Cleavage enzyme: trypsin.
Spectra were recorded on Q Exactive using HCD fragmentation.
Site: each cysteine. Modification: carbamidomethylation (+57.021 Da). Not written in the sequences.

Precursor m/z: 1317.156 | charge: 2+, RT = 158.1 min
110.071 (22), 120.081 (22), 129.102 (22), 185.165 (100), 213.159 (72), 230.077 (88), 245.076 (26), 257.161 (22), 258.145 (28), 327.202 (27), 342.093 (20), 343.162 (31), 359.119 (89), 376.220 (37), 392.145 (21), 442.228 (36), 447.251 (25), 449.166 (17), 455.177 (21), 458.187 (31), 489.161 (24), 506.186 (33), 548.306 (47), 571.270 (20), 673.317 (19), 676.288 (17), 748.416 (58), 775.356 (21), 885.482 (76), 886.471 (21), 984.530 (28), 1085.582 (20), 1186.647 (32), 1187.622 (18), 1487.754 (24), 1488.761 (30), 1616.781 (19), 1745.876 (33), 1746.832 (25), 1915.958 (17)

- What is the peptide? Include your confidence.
  VINDEFGIEEGLMTTVHSITATQK, confident, 99%

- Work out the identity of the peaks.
  110.071 imm(H), 120.081 imm(F), 129.102 y(1)-18, 185.165 a(2), 213.159 b(2), 230.077 internal-ND, 245.076 internal-DE, 257.161 y(2)-18, 258.145 y(2)-17, 327.202 b(3), 343.162 internal-IND, 359.119 internal-NDE, 376.220 y(3), 392.145 internal-DEF, 442.228 b(4), 447.251 y(4), 449.166 internal-DEFG, 506.186 internal-NDEF, 548.306 y(5), 571.270 b(5), 748.416 y(7), 775.356 b(7), 885.482 y(8), 984.530 y(9), 1085.582 y(10), 1186.647 y(11), 1745.876 y(16), 1915.958 y(18)

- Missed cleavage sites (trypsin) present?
  None were missed.

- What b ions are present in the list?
  b2, b3, b4, b5 and b7.

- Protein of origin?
  Glyceraldehyde-3-phosphate dehydrogenase (DASC09_001690, A0AAV5QDP2, Saccharomycopsis crataegensis), residues 160 to 183.